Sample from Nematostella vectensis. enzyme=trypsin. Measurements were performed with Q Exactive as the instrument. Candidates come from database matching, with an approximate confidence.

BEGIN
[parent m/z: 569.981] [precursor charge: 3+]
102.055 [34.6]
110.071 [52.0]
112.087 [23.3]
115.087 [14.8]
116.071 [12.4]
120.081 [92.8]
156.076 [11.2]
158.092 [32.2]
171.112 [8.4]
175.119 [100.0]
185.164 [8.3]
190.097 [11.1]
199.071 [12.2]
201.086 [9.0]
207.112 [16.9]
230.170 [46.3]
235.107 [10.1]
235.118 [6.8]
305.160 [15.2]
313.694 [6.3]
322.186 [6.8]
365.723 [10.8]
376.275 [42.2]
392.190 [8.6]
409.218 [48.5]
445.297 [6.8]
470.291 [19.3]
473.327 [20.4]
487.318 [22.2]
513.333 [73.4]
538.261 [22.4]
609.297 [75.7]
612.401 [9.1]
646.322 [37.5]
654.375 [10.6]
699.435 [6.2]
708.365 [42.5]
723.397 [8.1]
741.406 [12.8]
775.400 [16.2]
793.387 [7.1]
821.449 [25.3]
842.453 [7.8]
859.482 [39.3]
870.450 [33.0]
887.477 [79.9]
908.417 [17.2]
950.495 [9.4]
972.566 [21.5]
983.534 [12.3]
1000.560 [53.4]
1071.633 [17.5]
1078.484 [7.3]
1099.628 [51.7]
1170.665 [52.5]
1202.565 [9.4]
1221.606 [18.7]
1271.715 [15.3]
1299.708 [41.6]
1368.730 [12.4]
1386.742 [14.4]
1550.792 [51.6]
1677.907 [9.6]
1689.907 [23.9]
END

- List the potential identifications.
  [TMT6plex]-TRPSSELVAESFR
Certainty: 0.99
Close rivals: none found

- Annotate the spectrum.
  175.119: y1+, 120.081: immonium F, 887.477: b6+, 609.297: y5+, 1000.560: b7+, 1170.665: b9+, 1099.628: b8+, 409.218: y3+, 230.170: tag ion, 708.365: y6+, 1299.708: b10+, 859.482: a6+, 102.055: immonium E, 870.450: b6-NH3+, 158.092: y1-NH3+, 821.449: y7+, 112.087: immonium R-NH3, 538.261: y4+, 487.318: b2+, 972.566: a7+, 470.291: b2-NH3+, 1221.606: y11+, 1071.633: a8+, 207.112: int(SF-CO), 1271.715: a10+, 305.160: y2-NH3+, 1386.742: b11+, 741.406: b5-NH3+, 1368.730: b11-H2O+, 983.534: b7-NH3+, 654.375: b4-NH3+, 235.107: int(SF), 950.495: y8+, 201.086: int(AE), 392.190: y3-NH3+, 171.112: int(VA), 322.186: y2+

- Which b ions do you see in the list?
  b2, b6, b7, b8, b9, b10 and b11.